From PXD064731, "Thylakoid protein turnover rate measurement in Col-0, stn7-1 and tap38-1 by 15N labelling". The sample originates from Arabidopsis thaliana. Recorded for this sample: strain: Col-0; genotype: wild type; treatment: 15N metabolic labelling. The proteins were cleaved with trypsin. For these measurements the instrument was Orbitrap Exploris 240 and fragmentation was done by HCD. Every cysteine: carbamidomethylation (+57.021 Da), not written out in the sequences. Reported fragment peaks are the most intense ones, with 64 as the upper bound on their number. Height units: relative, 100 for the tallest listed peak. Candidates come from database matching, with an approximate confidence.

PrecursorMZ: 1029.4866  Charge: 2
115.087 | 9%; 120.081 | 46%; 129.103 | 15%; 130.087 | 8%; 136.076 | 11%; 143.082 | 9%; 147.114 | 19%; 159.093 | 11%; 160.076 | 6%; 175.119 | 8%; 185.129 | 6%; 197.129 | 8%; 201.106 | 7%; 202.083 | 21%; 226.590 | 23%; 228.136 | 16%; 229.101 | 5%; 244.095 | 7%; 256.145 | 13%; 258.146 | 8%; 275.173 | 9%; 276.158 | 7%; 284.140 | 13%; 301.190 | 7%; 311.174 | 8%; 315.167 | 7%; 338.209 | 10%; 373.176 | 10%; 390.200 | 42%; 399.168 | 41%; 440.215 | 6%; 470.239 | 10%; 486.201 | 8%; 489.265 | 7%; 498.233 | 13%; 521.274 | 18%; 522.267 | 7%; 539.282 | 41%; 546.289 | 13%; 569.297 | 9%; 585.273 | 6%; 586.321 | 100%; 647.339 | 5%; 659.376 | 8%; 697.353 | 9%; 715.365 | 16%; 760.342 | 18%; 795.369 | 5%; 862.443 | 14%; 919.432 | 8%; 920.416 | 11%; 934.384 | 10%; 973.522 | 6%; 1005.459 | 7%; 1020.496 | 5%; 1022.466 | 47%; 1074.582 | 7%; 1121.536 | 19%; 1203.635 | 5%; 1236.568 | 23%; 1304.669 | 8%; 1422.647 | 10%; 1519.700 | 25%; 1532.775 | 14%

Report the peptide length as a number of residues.
The peptide is 17 residues long.

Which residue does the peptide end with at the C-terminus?
Lysine, i.e. K.

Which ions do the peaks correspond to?
120.08 → immonium F
129.10 → y1-18
130.09 → y1-17
147.11 → y1
159.09 → immonium W
197.13 → a2
202.08 → int NS
228.14 → int LN
244.10 → int NE
256.15 → int PW-28
258.15 → y2-18
276.16 → y2
284.14 → int PW
311.17 → int PVN
315.17 → int LNS
338.21 → b3
373.18 → y3-17
390.20 → y3
399.17 → int PWD
440.22 → int EPVN
486.20 → int SPWD
489.27 → y4
521.27 → b5-18
539.28 → b5
569.30 → y5-17
586.32 → y5
697.35 → y6-18
715.37 → y6
760.34 → y12(2+)
862.44 → y7
919.43 → b8-18
920.42 → b8-17
1020.50 → p-18(2+)
1022.47 → y8
1121.54 → y9
1236.57 → y10
1422.65 → y11
1519.70 → y12

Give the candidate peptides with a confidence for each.
1. (-17.03)-QLLNSPWDVCFEPVNEK	0.99
Probable co-eluting peptide: LAFSEVLSSDTVFSAPMTETNSLLGVDQK, charge 3, m/z 1029.52; its peaks: b2 185.13, y2 275.17, y5 546.29, b6 647.34, y6 659.38, y10 1074.58, y11 1203.64, y12 1304.67, y14 1532.78